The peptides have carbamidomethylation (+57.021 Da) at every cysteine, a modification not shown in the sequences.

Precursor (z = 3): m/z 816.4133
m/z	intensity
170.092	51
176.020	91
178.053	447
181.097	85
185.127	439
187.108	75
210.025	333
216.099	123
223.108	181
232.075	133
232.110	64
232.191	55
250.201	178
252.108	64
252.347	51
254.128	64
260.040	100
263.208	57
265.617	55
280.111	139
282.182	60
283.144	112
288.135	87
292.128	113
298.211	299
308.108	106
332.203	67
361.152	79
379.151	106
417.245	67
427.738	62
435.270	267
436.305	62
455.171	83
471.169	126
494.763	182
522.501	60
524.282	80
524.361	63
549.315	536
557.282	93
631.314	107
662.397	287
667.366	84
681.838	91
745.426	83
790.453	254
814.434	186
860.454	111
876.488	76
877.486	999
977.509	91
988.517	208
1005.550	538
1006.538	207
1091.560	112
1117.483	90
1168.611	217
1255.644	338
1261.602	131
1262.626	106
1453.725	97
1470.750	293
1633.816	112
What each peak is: 185.127 = y1, 298.211 = y2, 435.270 = y3, 549.315 = y4, 662.397 = y5, 790.453 = y6, 877.486 = y7, 1005.550 = y8, 1168.611 = y9, 1255.644 = y10, 1470.750 = y13, 1633.816 = y14, 250.201 = b2, 436.305 = b4, 667.366 = b6, 814.434 = b7, 977.509 = b8, 1091.560 = b10, 860.454 = y7-NH3, 988.517 = y8-NH3, 494.763 = y8-NH3^2+, 1453.725 = y13-NH3, 232.191 = b2-H2O, 1261.602 = b12-H2O, 631.314 = b12-H2O^2+, 187.108 = int SV, 216.099 = int QS, 232.075 = int AC, 252.108 = int NH, 280.111 = int CF-CO, 292.128 = int YQ, 308.108 = int CF, 471.169 = int CFY
Sequences that fit:
#1 K[Label:13C(6)15N(2)]LSVACFYGGTSYQSQINHIR[Label:13C(6)15N(4)] - very strong, 99%
Error: -0.1 ppm
Share of listed intensity explained: 68%
Cleavages seen: 16 of 20
Species: Homo sapiens
Order not shown by the fragments: K1-L2, S3-V4, A5-C6

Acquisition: Biological source: Homo sapiens. Sample details: strain: HEK293; material: cells; extract: streptavidin pulldown; silac mix: light naive cells vs heavy SBP-tagged eIF4A1-expressing cells. Digestion protease: trypsin. Measured on Q Exactive.